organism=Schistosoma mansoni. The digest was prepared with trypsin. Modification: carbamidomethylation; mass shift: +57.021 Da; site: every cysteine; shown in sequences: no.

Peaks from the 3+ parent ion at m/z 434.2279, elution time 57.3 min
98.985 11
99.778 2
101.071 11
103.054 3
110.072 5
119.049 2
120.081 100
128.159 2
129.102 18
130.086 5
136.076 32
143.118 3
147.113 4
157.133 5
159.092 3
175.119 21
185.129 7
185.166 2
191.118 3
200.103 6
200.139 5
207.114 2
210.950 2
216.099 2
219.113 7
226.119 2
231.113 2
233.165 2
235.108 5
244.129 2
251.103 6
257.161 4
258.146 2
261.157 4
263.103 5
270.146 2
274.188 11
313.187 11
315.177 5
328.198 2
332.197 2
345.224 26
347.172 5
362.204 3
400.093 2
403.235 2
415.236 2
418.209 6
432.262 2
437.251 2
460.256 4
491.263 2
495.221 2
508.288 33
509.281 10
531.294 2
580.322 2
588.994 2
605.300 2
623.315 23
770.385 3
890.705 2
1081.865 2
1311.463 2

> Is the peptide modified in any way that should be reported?
The answer is no.

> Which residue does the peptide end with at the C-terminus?
Arginine, symbol R.

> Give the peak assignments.
  101.071 Q immonium
  120.081 F immonium
  136.076 Y immonium
  157.133 a(2)+
  175.119 y(1)+
  185.129 b(2)+
  191.118 int FA-CO
  200.103 int AQ
  207.114 int YA-CO
  219.113 int FA
  235.108 int YA
  257.161 y(2)-NH3+
  263.103 int FD
  274.188 y(2)+
  313.187 b(3)+
  328.198 y(3)-NH3+
  345.224 y(3)+
  347.172 int AQF
  418.209 int AQFA
  432.262 a(4)+
  460.256 b(4)+
  491.263 y(4)-NH3+
  508.288 y(4)+
  531.294 b(5)+
  605.300 y(5)-H2O+
  623.315 y(5)+
  770.385 y(6)+

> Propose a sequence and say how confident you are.
IAQFAFDYAVR
Posterior probability: 99%

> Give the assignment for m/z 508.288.
Assignment for m/z 508.288: y(4)+, i.e. the last 4 residues (YAVR), charge 1+.

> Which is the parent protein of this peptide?
Isocitrate dehydrogenase [NAD] subunit, mitochondrial (G4V5Y0), residues 210 to 220.

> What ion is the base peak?
It is F immonium at m/z 120.081: the immonium ion of phenylalanine.

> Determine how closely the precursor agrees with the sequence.
m/z calculated: 434.2277. Resulting error: +0.5 ppm.